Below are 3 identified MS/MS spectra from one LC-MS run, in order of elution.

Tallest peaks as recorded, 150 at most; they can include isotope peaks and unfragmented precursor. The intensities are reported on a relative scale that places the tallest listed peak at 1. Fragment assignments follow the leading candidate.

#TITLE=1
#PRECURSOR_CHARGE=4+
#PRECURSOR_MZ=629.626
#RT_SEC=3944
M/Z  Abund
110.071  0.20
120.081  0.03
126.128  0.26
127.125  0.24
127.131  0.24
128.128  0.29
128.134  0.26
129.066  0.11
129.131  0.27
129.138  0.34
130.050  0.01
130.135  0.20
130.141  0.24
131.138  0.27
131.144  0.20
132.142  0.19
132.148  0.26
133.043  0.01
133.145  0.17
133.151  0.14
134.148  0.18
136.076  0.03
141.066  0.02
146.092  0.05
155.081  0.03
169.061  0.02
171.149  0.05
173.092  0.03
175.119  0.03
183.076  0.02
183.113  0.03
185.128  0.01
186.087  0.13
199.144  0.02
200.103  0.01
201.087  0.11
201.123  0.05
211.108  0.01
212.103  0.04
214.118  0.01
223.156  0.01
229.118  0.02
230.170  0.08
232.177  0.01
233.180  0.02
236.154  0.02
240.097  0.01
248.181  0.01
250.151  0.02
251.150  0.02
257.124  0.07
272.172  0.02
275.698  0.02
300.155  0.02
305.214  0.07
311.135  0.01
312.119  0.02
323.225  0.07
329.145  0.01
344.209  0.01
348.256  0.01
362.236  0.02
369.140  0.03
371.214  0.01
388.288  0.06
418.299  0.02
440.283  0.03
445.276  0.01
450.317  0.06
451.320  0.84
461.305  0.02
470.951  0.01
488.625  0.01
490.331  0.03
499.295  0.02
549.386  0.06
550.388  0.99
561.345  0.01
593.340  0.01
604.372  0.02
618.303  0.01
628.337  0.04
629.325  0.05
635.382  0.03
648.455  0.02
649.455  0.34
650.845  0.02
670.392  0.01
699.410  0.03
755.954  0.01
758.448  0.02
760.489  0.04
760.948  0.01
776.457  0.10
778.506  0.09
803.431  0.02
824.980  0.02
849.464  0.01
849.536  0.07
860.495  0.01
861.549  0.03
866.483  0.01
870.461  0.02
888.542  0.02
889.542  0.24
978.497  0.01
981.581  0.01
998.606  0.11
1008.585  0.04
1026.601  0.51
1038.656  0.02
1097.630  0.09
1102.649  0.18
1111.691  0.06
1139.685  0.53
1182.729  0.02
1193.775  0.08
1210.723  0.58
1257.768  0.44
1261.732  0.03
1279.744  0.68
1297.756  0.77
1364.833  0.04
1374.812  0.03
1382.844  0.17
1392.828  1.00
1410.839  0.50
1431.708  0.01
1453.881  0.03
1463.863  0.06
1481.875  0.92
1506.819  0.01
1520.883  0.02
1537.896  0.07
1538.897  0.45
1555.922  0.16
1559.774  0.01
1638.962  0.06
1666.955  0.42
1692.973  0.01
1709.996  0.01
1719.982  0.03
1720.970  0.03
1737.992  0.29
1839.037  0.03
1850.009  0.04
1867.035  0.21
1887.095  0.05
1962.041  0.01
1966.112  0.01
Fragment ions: 110.071 immonium H, 126.128 reporter, 127.125 reporter, 127.131 reporter, 128.128 reporter, 128.134 reporter, 129.066 int AG, 129.131 reporter, 129.138 reporter, 130.135 reporter, 130.141 reporter, 131.138 reporter, 131.144 reporter, 132.142 reporter, 132.148 reporter, 133.145 reporter, 133.151 reporter, 134.148 reporter, 155.081 int TA-H2O, 171.149 int VV-CO, 173.092 int TA, 183.076 int AE-H2O, 183.113 int SL-H2O, 185.128 int AL, 186.087 int GQ, 199.144 int VV, 200.103 int QA, 201.087 int AE, 201.123 int SL, 211.108 int EV-H2O, 223.156 int LH-CO, 229.118 int EV, 251.150 int LH, 257.124 int AGQ, 275.698 y2++, 300.155 int AEV, 305.214 intact tag, 311.135 int QAE-H2O, 329.145 int QAE, 344.209 b4-H2O++, 445.276 b6++, 451.320 y1+, 470.951 b11+++, 490.331 b2+, 550.388 y2+, 561.345 b8-H2O++, 604.372 b3+, 649.455 y3+, 758.448 b5-H2O+, 760.489 y4-H2O+, 760.948 b13-H2O++, 776.457 b5+, 778.506 y4+, 824.980 b14-H2O++, 849.536 y5+, 860.495 b15-H2O++, 861.549 a6+, 889.542 b6+, 998.606 a7+, 1008.585 b7-H2O+, 1026.601 b7+, 1111.691 a8+, 1139.685 b8+, 1182.729 a9+, 1210.723 b9+, 1279.744 b10-H2O+, 1297.756 b10+, 1382.844 a11+, 1392.828 b11-H2O+, 1410.839 b11+, 1453.881 a12+, 1463.863 b12-H2O+, 1481.875 b12+, 1520.883 b13-H2O+, 1538.897 b13+, 1638.962 a14+, 1666.955 b14+, 1709.996 a15+, 1719.982 b15-H2O+, 1737.992 b15+, 1839.037 a16+, 1850.009 b16-NH3+, 1867.035 b16+, 1966.112 b17+
Top candidate: K(+304.21)GNTALHIASLAGQAEVVK(+304.21) - 0.98
Order not shown by the fragments: K1-G2, T4-A5

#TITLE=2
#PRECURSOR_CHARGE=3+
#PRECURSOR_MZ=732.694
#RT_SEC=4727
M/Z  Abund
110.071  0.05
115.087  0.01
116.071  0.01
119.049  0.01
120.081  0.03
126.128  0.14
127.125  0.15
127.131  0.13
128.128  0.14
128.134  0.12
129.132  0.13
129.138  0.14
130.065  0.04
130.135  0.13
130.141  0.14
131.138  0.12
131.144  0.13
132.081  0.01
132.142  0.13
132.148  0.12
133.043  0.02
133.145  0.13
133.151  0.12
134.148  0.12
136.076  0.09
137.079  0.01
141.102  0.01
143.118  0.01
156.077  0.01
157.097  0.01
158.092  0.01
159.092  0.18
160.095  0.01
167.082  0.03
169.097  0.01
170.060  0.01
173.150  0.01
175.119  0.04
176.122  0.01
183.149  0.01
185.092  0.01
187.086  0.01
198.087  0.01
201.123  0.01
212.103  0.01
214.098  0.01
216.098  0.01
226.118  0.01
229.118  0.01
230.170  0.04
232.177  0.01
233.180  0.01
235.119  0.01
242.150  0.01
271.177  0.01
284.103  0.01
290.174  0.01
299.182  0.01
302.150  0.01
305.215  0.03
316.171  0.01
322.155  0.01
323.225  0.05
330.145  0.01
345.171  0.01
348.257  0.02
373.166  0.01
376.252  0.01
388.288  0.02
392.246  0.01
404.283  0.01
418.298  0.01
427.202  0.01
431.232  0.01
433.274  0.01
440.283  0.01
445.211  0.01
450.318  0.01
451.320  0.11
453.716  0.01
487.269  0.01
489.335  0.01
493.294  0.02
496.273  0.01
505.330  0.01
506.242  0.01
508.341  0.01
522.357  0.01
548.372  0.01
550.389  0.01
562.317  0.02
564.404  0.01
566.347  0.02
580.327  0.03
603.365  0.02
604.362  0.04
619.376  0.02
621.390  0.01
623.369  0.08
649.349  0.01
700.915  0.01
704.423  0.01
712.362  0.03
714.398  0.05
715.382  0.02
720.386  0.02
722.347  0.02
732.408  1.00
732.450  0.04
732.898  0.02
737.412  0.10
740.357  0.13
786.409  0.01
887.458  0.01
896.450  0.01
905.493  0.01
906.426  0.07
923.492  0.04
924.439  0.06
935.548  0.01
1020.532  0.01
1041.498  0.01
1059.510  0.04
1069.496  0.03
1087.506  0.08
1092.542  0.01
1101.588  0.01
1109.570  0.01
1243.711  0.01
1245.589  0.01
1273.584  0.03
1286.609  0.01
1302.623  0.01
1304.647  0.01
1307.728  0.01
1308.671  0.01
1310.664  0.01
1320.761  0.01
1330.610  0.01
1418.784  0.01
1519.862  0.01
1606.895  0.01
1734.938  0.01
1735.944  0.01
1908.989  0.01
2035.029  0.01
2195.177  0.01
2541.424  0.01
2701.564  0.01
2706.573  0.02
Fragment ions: 126.128 reporter, 127.125 reporter, 127.131 reporter, 128.128 reporter, 128.134 reporter, 129.132 reporter, 129.138 reporter, 130.135 reporter, 130.141 reporter, 131.138 reporter, 131.144 reporter, 132.142 reporter, 132.148 reporter, 133.043 immonium C(cam), 133.145 reporter, 133.151 reporter, 134.148 reporter, 136.076 immonium Y, 137.079 immonium Y 13C, 157.097 int PS-CO, 159.092 immonium W, 160.095 immonium W 13C, 167.082 int PS-H2O, 185.092 int PS, 305.215 intact tag, 345.171 int WW-CO, 373.166 int WW, 392.246 b1+, 451.320 y1+, 493.294 b2+, 562.317 b3-H2O+, 566.347 y2+, 580.327 b3+, 623.369 y3+, 712.362 a4+, 720.386 y4-NH3+, 722.347 b4-H2O+, 737.412 y4+, 740.357 b4+, 896.450 a6+, 906.426 b6-H2O+, 923.492 y5+, 924.439 b6+, 1059.510 a7+, 1069.496 b7-H2O+, 1087.506 b7+, 1092.542 y6-NH3+, 1109.570 y6+, 1245.589 a8+, 1273.584 b8+
Top candidate: (+304.21)-STSC(+57.02)PSYWWNGDK(+304.21) - 0.99
Specificity: one end was not made by the enzyme | Order not shown by the fragments: P5-S6

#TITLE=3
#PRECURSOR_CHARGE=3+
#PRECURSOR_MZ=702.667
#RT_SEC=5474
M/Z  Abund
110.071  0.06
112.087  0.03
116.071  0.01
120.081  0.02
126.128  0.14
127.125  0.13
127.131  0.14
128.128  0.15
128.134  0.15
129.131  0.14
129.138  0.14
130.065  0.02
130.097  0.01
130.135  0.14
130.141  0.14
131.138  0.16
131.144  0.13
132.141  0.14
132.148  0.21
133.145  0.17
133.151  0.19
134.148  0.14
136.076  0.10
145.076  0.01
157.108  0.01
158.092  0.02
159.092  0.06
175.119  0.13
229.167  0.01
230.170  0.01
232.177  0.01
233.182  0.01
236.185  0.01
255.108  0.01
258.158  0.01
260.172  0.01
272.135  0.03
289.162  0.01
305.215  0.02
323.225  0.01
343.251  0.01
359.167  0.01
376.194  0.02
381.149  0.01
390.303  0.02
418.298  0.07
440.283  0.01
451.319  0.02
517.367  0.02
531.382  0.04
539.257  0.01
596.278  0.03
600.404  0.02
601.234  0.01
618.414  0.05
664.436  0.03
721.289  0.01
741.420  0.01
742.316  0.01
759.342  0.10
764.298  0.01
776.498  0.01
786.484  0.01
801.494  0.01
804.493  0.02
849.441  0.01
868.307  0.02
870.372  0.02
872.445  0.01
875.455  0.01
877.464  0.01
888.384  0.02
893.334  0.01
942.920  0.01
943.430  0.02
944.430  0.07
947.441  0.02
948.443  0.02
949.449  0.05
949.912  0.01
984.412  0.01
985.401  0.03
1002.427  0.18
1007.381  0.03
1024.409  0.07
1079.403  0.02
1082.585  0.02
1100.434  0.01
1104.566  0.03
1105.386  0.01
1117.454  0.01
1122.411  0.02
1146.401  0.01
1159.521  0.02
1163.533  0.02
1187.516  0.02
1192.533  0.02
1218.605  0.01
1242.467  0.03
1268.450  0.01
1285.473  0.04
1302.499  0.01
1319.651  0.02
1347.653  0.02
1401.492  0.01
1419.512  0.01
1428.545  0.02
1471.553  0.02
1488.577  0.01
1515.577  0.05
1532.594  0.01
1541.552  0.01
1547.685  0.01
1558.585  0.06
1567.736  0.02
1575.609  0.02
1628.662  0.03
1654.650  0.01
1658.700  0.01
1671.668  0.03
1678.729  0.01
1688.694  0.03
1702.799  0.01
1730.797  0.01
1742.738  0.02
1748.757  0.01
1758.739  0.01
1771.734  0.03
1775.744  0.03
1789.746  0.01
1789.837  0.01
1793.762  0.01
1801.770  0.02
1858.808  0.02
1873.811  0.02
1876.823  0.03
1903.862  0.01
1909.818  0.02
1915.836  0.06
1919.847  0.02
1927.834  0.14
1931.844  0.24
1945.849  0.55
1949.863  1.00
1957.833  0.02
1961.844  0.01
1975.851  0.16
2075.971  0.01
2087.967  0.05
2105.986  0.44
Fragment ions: 112.087 immonium R-NH3, 126.128 reporter, 127.125 reporter, 127.131 reporter, 128.128 reporter, 128.134 reporter, 129.131 reporter, 129.138 reporter, 130.135 reporter, 130.141 reporter, 131.138 reporter, 131.144 reporter, 132.141 reporter, 132.148 reporter, 133.145 reporter, 133.151 reporter, 134.148 reporter, 136.076 immonium Y, 157.108 y1-H2O+, 158.092 y1-NH3+, 159.092 immonium W, 175.119 y1+, 272.135 y2-NH3+, 289.162 y2+, 305.215 intact tag, 359.167 y3-NH3+, 376.194 y3+, 390.303 a1+, 418.298 b1+, 531.382 b2+, 539.257 y4+, 596.278 y5+, 600.404 b3-H2O+, 618.414 b3+, 742.316 y6-NH3+, 759.342 y6+, 776.498 a4+, 786.484 b4-H2O+, 804.493 b4+, 870.372 y7-H2O+, 888.384 y7+, 984.412 y8-H2O+, 985.401 y8-NH3+, 1002.427 y8+, 1104.566 b6+, 1122.411 y9-NH3+, 1218.605 b7+, 1285.473 y10-NH3+, 1302.499 y10+, 1319.651 a8+, 1347.653 b8+, 1471.553 y11-NH3+, 1488.577 y11+, 1558.585 y12-NH3+, 1567.736 b10+, 1575.609 y12+, 1671.668 y13-NH3+, 1688.694 y13+, 1702.799 a11+, 1730.797 b11+, 2105.986 precursor+
Top candidate: (+304.21)-LISWYDNEYGYSNR, carrying a sodium ion in place of a proton (+21.982 Da) at an undetermined site - 0.90

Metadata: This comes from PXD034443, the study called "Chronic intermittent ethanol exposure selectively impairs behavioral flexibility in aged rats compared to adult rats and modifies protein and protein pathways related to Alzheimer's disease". The biological source of the sample is Rattus norvegicus. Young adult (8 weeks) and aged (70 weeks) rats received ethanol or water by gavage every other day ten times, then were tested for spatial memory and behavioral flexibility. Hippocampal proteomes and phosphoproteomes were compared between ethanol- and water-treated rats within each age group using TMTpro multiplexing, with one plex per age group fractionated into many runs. Experimental condition: material: hippocampus; time: young adult (8 weeks old at start); tmt mix: ethanol gavage and water gavage rats; fraction: 8. enzyme=trypsin. The experiment used Q Exactive HF as its mass spectrometer.